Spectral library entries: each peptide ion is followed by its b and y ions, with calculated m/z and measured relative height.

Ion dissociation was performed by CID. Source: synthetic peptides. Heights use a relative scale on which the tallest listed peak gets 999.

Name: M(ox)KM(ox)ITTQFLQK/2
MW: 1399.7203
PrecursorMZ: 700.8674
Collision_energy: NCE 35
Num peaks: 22
275.1714 150 y2
276.1376 340 b2
388.2554 180 y3
423.1730 150 b3
489.7846 40 y8++
507.2434 60 b8++
535.3239 330 y4
536.2571 310 b4
563.7854 70 b9++
627.3497 180 y10++
637.3048 869 b5
663.3824 200 y5
738.3525 90 b6
764.4301 500 y6
865.4778 999 y7
866.4110 589 b7
978.5618 899 y8
1013.4794 120 b8
1125.5973 809 y9
1126.5635 769 b9
1253.6923 20 y10
1254.6221 160 b10

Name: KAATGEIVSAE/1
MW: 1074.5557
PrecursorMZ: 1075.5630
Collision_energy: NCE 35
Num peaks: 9
429.2456 20 b5
558.2882 100 b6
671.3723 270 b7
770.4407 729 b8
805.3938 20 y8
857.4727 380 b9
876.4309 50 y9
928.5098 999 b10
947.4680 30 y10

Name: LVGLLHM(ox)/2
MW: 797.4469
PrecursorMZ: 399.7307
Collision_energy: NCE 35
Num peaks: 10
213.1598 310 b2
270.1812 20 b3
303.1122 20 y2
343.1887 20 y6++
383.2653 60 b4
416.1962 100 y3
529.2803 20 y4
586.3018 999 y5
633.4083 10 b6
685.3702 30 y6